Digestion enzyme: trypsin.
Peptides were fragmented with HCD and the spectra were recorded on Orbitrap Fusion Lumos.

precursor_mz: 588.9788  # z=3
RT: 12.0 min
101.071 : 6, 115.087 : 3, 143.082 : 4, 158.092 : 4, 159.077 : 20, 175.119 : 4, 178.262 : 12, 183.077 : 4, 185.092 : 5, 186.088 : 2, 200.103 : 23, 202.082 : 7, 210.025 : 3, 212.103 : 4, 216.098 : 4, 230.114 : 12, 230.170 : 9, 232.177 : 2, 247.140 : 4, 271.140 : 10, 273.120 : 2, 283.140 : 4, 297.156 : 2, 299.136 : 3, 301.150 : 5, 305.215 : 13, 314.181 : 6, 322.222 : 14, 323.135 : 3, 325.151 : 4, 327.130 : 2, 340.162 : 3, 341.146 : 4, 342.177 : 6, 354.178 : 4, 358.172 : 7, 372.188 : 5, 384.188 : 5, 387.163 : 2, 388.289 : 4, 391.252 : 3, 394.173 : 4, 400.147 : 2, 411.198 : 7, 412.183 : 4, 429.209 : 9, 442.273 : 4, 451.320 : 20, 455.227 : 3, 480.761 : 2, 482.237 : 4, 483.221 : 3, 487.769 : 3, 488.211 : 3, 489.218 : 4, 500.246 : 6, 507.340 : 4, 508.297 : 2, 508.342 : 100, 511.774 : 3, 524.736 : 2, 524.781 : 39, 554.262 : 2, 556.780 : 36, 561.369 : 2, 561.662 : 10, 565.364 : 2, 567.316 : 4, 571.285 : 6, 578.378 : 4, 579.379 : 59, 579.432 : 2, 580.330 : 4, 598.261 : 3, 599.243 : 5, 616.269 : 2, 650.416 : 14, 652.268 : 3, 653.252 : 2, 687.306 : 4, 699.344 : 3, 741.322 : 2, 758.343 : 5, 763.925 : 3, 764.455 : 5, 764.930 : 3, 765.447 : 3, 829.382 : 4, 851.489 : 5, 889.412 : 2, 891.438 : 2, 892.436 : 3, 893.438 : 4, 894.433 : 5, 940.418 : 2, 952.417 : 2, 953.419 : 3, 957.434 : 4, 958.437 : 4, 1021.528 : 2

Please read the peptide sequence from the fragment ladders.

The 3+ precursor ion, m/z 588.9788, has neutral mass 1763.915 Da.

y series from the C-terminal end, starting value H2O + H+ (19.018):
y1 451.320: +432.302 = K(+304.21)
y2 508.342: +57.022 = G
y3 579.379: +71.037 = A
y4 650.416: +71.037 = A
y5 764.455: +114.039 = N
y6 851.489: +87.034 = S
Gap between the last y ion and the whole peptide (MH+): 913.43 = an unassigned stretch

b fragments, read from the N-terminus, starting with one proton (1.007):
b2 159.077: +158.070 = a gap that could be A + S, or G + T
b3 230.114: +71.037 = A
b4 358.172: +128.058 = Q
b5 429.209: +71.037 = A
b6 500.246: +71.037 = A
b7 571.285: +71.039 = A
b8 699.344: +128.059 = Q

Given the precursor mass, the b ion at 699.344 and the y ion at 851.489 break bonds that are 215.10 apart: a gap that could be N + T, or Q + S

The steps fix [gap 158.070]AQAAAQ[gap 215.10]SNAAGK[TMTpro], where a mass stands for residues that they leave open.

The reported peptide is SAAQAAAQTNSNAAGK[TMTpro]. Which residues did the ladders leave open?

SA weighs 158.069, for the gap of 158.070.
TN weighs 215.091, for the gap of 215.10.
Peptide mass: 1763.909 Da (calculated).

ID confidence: 99%
Peak identities:
* 508.34 = y2
* 579.38 = y3
* 200.10 = AQ internal
* 451.32 = y1
* 159.08 = b2
* 650.42 = y4
* 305.22 = tag ion
* 230.11 = b3
* 271.14 = AAQ internal
* 429.21 = b5
* 202.08 = NS internal
* 411.20 = b5-H2O
* 358.17 = b4
* 342.18 = AAQA internal
* 500.25 = b6
* 101.07 = immonium Q
* 571.29 = b7
* 764.46 = y5
* 372.19 = AAQT internal
* 301.15 = AQT internal
* 851.49 = y6
* 412.18 = b5-NH3
* 143.08 = AA internal
* 212.10 = b3-H2O
* 283.14 = AQT-H2O internal
* 216.10 = TN internal
* 341.15 = b4-NH3
* 158.09 = NA-CO internal
* 482.24 = b6-H2O
* 483.22 = b6-NH3
* 340.16 = b4-H2O
* 115.09 = AA-CO internal
* 699.34 = b8
* 186.09 = NA internal
* 273.12 = SNA internal
* 387.16 = NSNA internal
* 554.26 = b7-NH3
* 561.37 = y3-H2O